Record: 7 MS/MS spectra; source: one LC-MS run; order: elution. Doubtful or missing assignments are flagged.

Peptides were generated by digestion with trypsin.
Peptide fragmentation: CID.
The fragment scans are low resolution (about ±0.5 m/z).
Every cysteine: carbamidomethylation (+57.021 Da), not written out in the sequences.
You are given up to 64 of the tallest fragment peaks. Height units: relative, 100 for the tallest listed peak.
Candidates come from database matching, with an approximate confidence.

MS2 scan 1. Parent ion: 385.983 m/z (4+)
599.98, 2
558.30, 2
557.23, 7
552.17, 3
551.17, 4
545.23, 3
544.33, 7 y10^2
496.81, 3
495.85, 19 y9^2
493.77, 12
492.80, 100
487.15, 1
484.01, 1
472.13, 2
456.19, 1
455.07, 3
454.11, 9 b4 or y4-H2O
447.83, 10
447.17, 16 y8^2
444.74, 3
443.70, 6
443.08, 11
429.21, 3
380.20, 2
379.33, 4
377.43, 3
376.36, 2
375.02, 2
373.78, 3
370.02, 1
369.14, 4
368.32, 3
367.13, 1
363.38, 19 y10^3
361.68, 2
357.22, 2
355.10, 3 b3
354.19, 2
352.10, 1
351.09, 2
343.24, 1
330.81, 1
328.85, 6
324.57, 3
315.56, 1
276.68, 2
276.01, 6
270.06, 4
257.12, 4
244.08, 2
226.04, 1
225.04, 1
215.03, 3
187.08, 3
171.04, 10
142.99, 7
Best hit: KPEVPPPKVPEVPK (99%)
Mods: none
Measured neutral mass: 1539.903 Da
Order not shown by the fragments: K1-E3, P7-K14

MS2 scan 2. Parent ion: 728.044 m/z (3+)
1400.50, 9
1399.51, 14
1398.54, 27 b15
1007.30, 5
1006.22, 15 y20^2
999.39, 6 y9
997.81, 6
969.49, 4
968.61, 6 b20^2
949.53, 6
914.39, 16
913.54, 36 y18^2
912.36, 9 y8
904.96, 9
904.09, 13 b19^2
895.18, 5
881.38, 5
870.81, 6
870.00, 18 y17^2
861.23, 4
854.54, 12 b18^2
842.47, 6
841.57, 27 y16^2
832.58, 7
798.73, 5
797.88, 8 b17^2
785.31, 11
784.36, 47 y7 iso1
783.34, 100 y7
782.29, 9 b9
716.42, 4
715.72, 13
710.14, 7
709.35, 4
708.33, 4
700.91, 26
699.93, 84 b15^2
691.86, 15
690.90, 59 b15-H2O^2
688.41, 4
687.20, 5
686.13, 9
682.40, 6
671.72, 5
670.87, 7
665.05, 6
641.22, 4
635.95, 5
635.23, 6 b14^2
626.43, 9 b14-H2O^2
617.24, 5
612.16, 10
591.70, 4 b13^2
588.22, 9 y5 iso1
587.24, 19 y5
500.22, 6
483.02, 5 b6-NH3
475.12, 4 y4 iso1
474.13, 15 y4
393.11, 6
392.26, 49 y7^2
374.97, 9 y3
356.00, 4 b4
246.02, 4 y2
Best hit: AVNASGPGKPSDTSEPVLVEAR as its M+1 isotope (90%)
Mods: none
Measured neutral mass: 2181.110 Da (M+1 peak)
Order not shown by the fragments: A1-V2, N3-A4, P7-K9, P10-T13, P16-V17, A21-R22

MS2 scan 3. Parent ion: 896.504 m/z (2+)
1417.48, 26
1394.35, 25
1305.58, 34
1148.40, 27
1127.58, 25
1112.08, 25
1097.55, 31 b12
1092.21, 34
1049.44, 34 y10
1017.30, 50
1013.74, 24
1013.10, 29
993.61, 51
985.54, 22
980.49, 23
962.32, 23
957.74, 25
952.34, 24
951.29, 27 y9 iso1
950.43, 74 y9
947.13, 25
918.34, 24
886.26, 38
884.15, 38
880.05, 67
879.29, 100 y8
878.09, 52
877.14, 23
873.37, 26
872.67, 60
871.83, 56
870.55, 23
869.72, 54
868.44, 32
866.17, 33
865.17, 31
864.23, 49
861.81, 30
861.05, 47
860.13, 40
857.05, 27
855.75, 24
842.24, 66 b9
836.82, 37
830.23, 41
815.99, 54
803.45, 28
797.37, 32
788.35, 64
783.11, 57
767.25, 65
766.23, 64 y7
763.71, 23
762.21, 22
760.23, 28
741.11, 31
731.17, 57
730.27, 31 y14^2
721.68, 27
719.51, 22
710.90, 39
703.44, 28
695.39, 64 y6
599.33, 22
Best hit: SSSAPLSLVALAPHSVQK (90%)
Mods: none
Measured neutral mass: 1790.993 Da
Order not shown by the fragments: S1-A4, P5-L8, P13-K18

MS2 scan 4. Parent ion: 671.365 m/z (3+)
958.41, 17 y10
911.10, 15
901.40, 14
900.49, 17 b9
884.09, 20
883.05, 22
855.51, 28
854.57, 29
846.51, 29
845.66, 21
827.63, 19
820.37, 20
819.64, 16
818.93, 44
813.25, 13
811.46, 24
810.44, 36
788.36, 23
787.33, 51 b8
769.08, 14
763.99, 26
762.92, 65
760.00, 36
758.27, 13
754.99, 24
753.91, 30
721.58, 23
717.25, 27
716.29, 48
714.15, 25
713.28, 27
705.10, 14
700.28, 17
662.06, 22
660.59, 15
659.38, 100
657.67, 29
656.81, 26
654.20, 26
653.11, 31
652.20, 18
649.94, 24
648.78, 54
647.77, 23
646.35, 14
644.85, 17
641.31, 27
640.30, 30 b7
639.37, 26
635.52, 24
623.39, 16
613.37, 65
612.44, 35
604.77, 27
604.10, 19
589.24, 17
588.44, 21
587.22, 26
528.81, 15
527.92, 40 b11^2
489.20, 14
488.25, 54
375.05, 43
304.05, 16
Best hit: GEKGNPGFLGPIGHPGPVGPK (75%)
Measured neutral mass: 2011.073 Da

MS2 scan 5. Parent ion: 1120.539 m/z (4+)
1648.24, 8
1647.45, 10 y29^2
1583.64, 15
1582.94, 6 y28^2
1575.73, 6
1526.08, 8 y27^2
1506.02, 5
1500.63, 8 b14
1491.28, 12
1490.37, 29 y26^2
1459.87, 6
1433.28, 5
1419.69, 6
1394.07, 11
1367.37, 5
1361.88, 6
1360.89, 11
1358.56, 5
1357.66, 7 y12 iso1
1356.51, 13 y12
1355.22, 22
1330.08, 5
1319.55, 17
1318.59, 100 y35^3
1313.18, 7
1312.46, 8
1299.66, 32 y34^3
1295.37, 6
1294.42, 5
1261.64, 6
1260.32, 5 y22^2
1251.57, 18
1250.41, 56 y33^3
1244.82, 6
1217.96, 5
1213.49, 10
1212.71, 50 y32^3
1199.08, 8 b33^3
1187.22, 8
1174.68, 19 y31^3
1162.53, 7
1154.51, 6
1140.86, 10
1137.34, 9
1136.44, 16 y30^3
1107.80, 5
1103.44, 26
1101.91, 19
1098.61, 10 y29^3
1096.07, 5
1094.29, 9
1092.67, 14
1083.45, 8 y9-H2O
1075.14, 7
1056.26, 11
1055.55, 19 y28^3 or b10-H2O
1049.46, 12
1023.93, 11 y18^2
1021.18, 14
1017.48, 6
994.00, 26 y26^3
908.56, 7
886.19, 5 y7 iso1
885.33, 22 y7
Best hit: GLDLQGFLNDLENAPEFSIFVLHACAHNPTGTDPTPEQWK (90%)
Mods: only the fixed ones
Measured neutral mass: 4478.127 Da
Order not shown by the fragments: G1-Q5, P15-S18, I19-L22, H23-N28, P29-D33, P34-K40

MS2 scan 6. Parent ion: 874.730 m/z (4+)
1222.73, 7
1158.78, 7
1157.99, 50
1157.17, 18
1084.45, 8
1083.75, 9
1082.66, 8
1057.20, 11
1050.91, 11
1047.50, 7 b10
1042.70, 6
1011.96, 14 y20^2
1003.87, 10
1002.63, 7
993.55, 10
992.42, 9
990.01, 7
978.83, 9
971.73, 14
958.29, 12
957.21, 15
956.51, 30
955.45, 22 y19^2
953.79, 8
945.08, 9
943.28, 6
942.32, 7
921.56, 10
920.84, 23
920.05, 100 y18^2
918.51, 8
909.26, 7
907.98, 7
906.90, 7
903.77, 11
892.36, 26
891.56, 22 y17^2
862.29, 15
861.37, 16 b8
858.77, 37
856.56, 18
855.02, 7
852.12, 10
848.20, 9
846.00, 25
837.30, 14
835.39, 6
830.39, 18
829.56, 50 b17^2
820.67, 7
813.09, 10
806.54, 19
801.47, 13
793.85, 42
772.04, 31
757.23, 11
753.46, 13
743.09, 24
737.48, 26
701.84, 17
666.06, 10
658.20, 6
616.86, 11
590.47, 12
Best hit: VAGMLQNFEGNAVAAIAGGLVDAEALVALKDLLNK (90%)
Mods: none
Measured neutral mass: 3494.891 Da
Order not shown by the fragments: V1-F8, E9-G10, N11-A15, G19-K35

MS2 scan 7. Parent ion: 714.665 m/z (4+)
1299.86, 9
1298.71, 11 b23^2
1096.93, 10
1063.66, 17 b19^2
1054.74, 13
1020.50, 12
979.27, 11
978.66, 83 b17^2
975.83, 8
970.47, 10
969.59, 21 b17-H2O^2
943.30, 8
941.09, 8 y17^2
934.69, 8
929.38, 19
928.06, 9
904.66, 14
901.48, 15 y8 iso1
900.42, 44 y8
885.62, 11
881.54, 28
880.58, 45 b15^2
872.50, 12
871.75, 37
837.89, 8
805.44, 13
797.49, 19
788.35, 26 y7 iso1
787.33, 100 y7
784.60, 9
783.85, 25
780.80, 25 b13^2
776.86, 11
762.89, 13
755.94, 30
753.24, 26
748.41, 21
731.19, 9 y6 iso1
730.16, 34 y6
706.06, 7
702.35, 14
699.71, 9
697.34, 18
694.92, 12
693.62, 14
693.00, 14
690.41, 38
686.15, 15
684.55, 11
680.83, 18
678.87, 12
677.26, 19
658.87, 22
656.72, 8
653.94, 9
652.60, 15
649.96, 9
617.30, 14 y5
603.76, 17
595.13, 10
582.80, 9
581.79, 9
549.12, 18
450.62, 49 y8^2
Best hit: ALDFTQWLMVLKISLPVIGLDELLK (90%)
Mods: none
Measured neutral mass: 2854.631 Da
Order not shown by the fragments: A1-L8, M9-I13, S14-L15, P16-V17, D21-L23, L24-K25